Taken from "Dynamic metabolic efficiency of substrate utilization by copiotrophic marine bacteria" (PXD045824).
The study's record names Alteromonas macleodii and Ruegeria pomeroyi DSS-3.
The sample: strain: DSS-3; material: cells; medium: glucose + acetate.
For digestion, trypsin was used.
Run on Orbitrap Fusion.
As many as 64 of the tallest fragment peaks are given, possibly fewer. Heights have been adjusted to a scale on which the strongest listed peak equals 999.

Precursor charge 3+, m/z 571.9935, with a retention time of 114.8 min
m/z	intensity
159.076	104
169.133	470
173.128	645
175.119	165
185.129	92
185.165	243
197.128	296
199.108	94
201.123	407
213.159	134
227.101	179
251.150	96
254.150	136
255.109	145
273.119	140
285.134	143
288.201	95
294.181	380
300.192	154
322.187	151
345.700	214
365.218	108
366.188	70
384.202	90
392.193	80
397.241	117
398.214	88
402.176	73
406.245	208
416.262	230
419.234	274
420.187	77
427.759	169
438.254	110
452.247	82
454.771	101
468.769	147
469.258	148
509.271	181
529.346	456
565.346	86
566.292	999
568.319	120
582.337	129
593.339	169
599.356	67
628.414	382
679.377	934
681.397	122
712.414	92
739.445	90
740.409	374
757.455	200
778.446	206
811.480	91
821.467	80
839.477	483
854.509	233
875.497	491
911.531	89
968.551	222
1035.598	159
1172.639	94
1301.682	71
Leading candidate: GTLALHFVPVLGGSAFK (very high)
PTMs: none
Molecular formula: C82H128N20O20
Calculated mass: 1712.9614 Da
Precursor mass error: -1.6 ppm
Explained intensity: 45%
Cleavages seen: 11 of 16
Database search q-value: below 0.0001
Protein: Elongation factor G (fusA, Q5LMR4)
Observed mass: 1712.959 Da
Residues whose order the peaks leave open: G1-T2, L3-H6, F16-K17
Fragment matches: 159.08 is b2+, 254.15 is b3-H2O+, 273.12 is internal GGSA, 294.18 is y2+, 322.19 is internal ALH, 365.22 is y3+, 384.20 is internal HFV, 438.25 is y9++, 452.25 is y4+, 468.77 is b9++, 469.26 is internal ALHF, 509.27 is y5+, 565.35 is a6+, 566.29 is y6+, 593.34 is b6+, 679.38 is y7+, 712.41 is a7+, 740.41 is b7+, 778.45 is y8+, 811.48 is a8+, 821.47 is b8-H2O+, 839.48 is b8+, 875.50 is y9+, 1035.60 is b10+